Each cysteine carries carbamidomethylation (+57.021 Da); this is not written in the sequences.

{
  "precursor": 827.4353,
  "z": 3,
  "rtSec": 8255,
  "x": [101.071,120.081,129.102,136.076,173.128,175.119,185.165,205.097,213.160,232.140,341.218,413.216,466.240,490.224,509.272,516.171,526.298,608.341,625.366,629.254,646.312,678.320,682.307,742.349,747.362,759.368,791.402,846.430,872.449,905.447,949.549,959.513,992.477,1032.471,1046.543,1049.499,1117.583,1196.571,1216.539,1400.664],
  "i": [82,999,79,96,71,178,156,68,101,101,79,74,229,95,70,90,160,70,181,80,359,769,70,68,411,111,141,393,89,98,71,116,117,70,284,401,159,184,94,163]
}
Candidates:
1. IVQNAVIQTIGFFGSNLPDYQR (confident)
Mods: none
Calculated mass: 2479.2860 Da
Backbone bonds with an ion: 13 of 21
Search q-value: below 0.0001
Protein: Protein EFR3 homolog A (Efr3a, Q8BG67)
Position in protein: 375-396
Species: Mus musculus
Measured neutral mass: 2479.284 Da
Stretches of unproven order: I1-V2, N4-A5, I7-I10, G11-F12, P18-D19, Y20-Q21
Peak labels: {"101.071": "Q immonium", "120.081": "F immonium", "136.076": "Y immonium", "175.119": "y1", "185.165": "a2", "205.097": "internal GF", "213.160": "b2", "341.218": "b3", "413.216": "internal VQNA", "466.240": "y3", "509.272": "b5-NH3", "526.298": "b5", "608.341": "b6-NH3", "625.366": "b6", "678.320": "y5", "791.402": "y6", "905.447": "y7", "949.549": "b9-H2O", "992.477": "y8", "1032.471": "y9-NH3", "1049.499": "y9", "1196.571": "y10", "1400.664": "y12"}
Probably co-isolated: QAADM[+15.9949]ILLDDNFASIVTGVEEGR (3+), giving y2 232.140, y4 490.224, y6 646.312, y7 747.362, b7 759.368, y8 846.430, b8 872.449, y9 959.513, y10 1046.543, y11 1117.583

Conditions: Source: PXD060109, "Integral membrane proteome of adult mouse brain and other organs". The sample material stems from Mus musculus. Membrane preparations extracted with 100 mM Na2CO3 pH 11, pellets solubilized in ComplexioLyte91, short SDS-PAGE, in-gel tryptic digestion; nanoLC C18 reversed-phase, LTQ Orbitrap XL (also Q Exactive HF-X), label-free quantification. Sample conditions: genotype: wild type; material: lung; extract: integral membrane fraction (carbonate-extracted); time: adult. Proteolysis: trypsin.